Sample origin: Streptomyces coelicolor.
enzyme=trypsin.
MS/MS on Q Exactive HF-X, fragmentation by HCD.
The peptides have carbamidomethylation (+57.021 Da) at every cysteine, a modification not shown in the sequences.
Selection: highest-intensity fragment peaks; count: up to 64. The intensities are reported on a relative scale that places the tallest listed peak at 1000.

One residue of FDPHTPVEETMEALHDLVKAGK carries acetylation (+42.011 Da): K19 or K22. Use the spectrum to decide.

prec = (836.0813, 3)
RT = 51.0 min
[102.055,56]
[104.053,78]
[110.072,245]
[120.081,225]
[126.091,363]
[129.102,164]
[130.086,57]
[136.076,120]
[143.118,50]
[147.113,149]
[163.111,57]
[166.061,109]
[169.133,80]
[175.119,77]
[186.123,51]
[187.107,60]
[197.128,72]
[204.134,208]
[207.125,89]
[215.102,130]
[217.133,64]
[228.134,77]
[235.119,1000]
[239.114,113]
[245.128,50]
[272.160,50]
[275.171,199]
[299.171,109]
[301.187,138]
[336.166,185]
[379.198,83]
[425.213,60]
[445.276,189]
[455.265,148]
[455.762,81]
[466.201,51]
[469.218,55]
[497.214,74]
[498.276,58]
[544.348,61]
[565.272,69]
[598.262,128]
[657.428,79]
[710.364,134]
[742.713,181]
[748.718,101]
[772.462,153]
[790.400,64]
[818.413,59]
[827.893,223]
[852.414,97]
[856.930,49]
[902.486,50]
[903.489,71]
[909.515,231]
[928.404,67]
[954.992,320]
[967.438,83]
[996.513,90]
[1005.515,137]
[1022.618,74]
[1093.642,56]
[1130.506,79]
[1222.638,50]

Site = K19; peptide = FDPHTPVEETMEALHDLVK[Acetyl]AGK. The evidence from y1 at 147.113, y2 at 204.134 and y3 at 275.171 fits K19 and not K22.

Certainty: near certain, 99%
Peak assignments: 102.055 immonium E, 104.053 immonium M, 110.072 immonium H, 120.081 immonium F, 126.091 immonium K(ac)-17, 129.102 y1-18, 130.086 y1-17, 143.118 immonium K(ac), 147.113 y1, 186.123 y2-18, 187.107 y2-17, 204.134 y2, 275.171 y3, 299.171 internal K[Acetyl]AG, 336.166 internal PHT, 445.276 y4, 455.265 y8^2+, 469.218 a4, 497.214 b4, 544.348 y5, 598.262 b5, 657.428 y6, 748.718 y20^3+, 772.462 y7, 856.930 y15^2+, 909.515 y8, 954.992 y17^2+, 996.513 y18-18^2+, 1005.515 y18^2+, 1093.642 y10